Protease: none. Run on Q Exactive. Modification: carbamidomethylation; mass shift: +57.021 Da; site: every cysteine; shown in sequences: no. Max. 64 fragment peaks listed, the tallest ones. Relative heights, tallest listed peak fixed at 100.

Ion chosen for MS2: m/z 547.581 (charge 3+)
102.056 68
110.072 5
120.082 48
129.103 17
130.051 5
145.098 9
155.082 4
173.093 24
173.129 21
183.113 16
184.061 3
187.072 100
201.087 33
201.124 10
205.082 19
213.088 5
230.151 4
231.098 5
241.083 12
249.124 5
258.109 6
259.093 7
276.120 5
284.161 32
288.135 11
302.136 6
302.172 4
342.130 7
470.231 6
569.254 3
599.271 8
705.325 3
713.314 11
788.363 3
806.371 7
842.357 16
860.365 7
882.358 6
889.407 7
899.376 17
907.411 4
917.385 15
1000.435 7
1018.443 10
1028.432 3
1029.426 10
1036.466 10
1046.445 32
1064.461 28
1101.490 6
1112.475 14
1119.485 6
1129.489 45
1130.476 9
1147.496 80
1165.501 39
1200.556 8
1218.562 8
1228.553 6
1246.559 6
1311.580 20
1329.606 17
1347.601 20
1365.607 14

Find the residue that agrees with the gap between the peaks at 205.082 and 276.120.
A gap of 71.038 fits alanine (A), residue mass 71.037.

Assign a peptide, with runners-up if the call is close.
EETKENEGFTVTAEG
Match confidence: 0.99
Alternatives: none

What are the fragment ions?
mz,ion
205.082,y2
276.120,y3
259.093,b2
860.365,b7
917.385,b8
1064.461,b9
1165.501,b10
1365.607,b12
187.072,y2-H2O
258.109,y3-H2O
241.083,b2-H2O
342.130,b3-H2O
470.231,b4-H2O
599.271,b5-H2O
713.314,b6-H2O
842.357,b7-H2O
899.376,b8-H2O
1046.445,b9-H2O
1147.496,b10-H2O
1246.559,b11-H2O
1347.601,b12-H2O
102.056,a1
231.098,a2
1036.466,a9
145.098,internal TA-CO
155.082,internal TA-H2O
173.093,internal TA
173.129,internal TV-CO
183.113,internal TV-H2O
201.087,internal AE
201.124,internal TV
230.151,internal TK
249.124,internal FT
284.161,internal TVT-H2O
302.136,internal TAE
302.172,internal TVT
120.082,Imm-F

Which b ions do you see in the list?
b2, b7, b8, b9, b10 and b12.

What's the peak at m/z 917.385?
What appears at m/z 917.385 is b8, namely the first 8 residues (EETKENEG), charge 1+.

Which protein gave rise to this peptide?
Complement C3 (C3, P01024), residues 1322 to 1336.